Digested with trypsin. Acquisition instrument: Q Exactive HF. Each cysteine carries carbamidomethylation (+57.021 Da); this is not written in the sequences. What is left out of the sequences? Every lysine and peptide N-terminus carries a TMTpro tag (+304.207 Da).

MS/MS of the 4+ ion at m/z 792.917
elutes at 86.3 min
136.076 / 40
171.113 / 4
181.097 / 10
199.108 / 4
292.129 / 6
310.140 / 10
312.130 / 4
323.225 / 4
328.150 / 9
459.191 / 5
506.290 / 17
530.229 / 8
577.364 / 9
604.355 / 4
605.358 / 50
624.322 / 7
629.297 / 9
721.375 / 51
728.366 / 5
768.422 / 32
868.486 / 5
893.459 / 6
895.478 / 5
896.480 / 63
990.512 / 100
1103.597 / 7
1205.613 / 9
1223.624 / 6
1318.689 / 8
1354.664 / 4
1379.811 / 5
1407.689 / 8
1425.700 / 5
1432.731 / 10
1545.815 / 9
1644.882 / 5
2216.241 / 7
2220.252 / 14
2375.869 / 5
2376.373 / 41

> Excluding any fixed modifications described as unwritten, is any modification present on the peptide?
No modification to report.

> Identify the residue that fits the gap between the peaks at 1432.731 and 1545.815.
The match is leucine or isoleucine (L/I): gap 113.084, residue mass 113.084.

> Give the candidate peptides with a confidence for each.
#1 SNVYQPTEMAVVLNGGTIPTAPPSHAGR | 0.99

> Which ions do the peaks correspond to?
{"immonium Y": 136.076, "internal AV": 171.113, "internal PT-H2O": 181.097, "internal PT": 199.108, "internal YQ": 292.129, "internal PTE-H2O": 310.140, "internal PTE": 328.150, "internal PTEM": 459.191, "b2+": 506.290, "internal PTEMA": 530.229, "a3+": 577.364, "b3+": 605.358, "y6+": 624.322, "internal PTEMAV": 629.297, "y7+": 721.375, "b4+": 768.422, "a5+": 868.486, "y9+": 893.459, "b5+": 896.480, "y10+": 990.512, "y11+": 1103.597, "b8-H2O+": 1205.613, "b8+": 1223.624, "y14+": 1318.689, "b9+": 1354.664, "b10-H2O+": 1407.689, "b10+": 1425.700, "y15+": 1432.731, "y16+": 1545.815, "y17+": 1644.882}

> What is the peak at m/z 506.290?
mz=506.290; ion=b2+; description=the first 2 residues (SN), charge 1+

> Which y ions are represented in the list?
y6, y7, y9, y10, y11, y14, y15, y16 and y17.

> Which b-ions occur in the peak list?
b2, b3, b4, b5, b8, b9 and b10.